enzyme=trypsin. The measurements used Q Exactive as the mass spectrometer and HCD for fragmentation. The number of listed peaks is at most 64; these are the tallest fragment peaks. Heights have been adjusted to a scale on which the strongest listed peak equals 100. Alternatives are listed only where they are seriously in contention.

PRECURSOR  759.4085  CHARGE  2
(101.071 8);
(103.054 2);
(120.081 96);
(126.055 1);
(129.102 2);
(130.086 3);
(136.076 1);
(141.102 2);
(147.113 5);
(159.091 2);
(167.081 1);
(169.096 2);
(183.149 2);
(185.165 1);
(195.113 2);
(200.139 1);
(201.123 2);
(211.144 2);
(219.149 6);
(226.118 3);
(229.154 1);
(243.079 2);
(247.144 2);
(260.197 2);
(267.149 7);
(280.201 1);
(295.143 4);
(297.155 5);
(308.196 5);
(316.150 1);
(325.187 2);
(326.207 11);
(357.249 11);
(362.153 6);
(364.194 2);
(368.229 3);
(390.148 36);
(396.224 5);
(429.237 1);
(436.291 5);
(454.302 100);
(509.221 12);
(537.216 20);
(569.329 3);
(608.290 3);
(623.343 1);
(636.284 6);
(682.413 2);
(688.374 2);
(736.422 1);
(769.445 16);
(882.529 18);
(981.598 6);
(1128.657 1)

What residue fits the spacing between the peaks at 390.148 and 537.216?
The step is 147.068; phenylalanine (F) has residue mass 147.068 and matches it.

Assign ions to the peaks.
147.113  y(1) +K
260.197  y(2) +I
357.249  y(3) +P
454.302  y(4) +P
569.329  y(5) +D
682.413  y(6) +L
769.445  y(7) +S
882.529  y(8) +L
981.598  y(9) +V
1128.657  y(10) +F
243.079  b(2) +[Gln->pyro-Glu]-QM
390.148  b(3) +F
537.216  b(4) +F
636.284  b(5) +V
129.102  y(1)-H2O
130.086  y(1)-NH3
436.291  y(4)-H2O
362.153  a(3)
509.221  a(4)
608.290  a(5)
183.149  internal PI-CO
195.113  internal PP
201.123  internal LS
211.144  internal PI
219.149  internal FV-CO
247.144  internal FV
267.149  internal FF-CO
295.143  internal FF
308.196  internal PPI
316.150  internal SLD
429.237  internal LSLD
101.071  imm. Q
120.081  imm. F

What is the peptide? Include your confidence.
[Gln->pyro-Glu]-QMFFVLSLDPPIK (confidence 0.99)